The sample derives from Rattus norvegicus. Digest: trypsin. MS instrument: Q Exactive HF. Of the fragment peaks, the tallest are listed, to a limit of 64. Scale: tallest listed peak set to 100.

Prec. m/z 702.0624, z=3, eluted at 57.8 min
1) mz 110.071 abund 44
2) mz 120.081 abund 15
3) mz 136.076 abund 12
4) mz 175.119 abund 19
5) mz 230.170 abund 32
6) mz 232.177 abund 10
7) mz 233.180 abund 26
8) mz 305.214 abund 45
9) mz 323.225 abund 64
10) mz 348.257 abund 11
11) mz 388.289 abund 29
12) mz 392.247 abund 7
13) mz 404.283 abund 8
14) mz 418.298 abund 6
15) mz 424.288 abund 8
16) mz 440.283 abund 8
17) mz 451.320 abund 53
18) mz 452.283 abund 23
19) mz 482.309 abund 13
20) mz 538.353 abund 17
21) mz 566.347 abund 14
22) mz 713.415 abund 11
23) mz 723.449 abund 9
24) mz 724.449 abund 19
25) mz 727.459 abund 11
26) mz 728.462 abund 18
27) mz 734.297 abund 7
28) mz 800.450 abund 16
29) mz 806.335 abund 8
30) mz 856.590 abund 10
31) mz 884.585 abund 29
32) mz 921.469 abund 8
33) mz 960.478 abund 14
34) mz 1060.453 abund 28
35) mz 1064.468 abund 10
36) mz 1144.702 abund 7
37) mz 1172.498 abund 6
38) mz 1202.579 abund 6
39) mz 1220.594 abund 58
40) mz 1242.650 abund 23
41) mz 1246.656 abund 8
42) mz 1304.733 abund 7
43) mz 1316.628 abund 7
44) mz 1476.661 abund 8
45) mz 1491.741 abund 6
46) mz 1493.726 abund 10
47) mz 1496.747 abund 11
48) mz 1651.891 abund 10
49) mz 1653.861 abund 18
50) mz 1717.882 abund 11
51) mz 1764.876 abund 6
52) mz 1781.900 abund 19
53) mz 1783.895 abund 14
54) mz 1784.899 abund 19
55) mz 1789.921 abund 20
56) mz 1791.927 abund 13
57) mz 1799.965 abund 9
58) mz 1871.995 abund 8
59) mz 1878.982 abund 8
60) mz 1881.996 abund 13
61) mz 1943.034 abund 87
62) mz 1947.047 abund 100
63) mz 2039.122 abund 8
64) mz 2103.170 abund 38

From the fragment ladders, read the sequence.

In neutral form, the 3+ precursor at m/z 702.0624 has a mass of 2103.165 Da.

In the y series, reading runs from the C-terminus and begins at water plus a proton (19.018):
y1 451.320: +432.302 = K(+304.21)
y2 566.347: +115.027 = D
y3 713.415: +147.068 = F
y4 800.450: +87.035 = S
y5 960.478: +160.028 = C(+57.02)
y7 1220.594: +260.116 = tentatively L/I + M(+15.99), or P + Y, order unknown
Intact peptide (MH+) less the final y ion: 883.58 = tentatively F + K(+304.21), after taking off the terminal +304.21, order unknown

For the b series, read from the N-terminus and start from a proton (1.007):
b1 452.283: +451.276 = F with the terminal +304.21
b2 884.585: +432.302 = K(+304.21)
b4 1144.702: +260.117 = tentatively L/I + M(+15.99), or P + Y, order unknown
b5 1304.733: +160.031 = C(+57.02)
b(n) 1653.861: +349.128 = tentatively W + Y, order unknown
MH+ - H2O - last b ion: 432.30 = K(+304.21)

Putting the steps together: (tmtpro)-FK(tmtpro)[260.117]C(cam)SFDK(tmtpro). This is not a full sequence.

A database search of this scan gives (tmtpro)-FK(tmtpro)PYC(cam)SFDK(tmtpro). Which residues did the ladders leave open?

- PY: calculated 260.116, observed 260.117
Whole peptide: calculated 2103.164 Da, measured 2103.165.

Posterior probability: 99%
Fragment annotation: 120.081 immonium F | 136.076 immonium Y | 305.214 intact tag | 424.288 a(1) | 451.320 y(1) | 452.283 b(1) | 566.347 y(2) | 713.415 y(3) | 800.450 y(4) | 856.590 a(2) | 884.585 b(2) | 960.478 y(5) | 1144.702 b(4) | 1202.579 y(7)-H2O | 1220.594 y(7) | 1304.733 b(5) | 1653.861 b(8)